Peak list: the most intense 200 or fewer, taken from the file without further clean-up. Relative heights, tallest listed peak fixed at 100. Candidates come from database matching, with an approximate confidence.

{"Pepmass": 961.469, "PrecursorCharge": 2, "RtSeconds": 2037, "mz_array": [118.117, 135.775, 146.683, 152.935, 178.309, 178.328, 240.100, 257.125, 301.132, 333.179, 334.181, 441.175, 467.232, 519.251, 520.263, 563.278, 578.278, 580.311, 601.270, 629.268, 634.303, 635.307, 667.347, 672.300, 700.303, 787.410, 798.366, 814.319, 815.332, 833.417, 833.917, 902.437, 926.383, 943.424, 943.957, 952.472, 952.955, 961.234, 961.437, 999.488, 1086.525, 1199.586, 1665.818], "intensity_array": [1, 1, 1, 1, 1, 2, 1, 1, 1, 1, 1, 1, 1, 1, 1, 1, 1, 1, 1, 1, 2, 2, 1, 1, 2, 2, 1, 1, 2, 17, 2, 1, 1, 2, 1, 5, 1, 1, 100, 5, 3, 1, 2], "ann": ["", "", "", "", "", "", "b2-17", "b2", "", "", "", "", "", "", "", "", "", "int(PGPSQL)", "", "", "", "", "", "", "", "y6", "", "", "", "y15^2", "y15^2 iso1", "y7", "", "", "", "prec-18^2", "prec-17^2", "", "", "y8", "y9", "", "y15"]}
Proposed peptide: QQPGPSQLSPDQQQEVR (very likely)
Modifications: none | Monoisotopic mass: 1920.9290 Da | Bond coverage: 5 of 16 | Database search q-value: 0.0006 | Taxon: Rhodotorula toruloides | Order not shown by the fragments: P3-L8, Q12-R17

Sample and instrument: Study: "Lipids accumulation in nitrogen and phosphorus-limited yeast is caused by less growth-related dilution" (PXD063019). Species in the dataset: Yarrowia lipolytica and Rhodotorula toruloides. Experimental condition: strain: IFO0880; material: cells; method: label-free data-dependent acquisition, Orbitrap Fusion Lumos. Protein cleavage by trypsin. Which fragmentation method? HCD.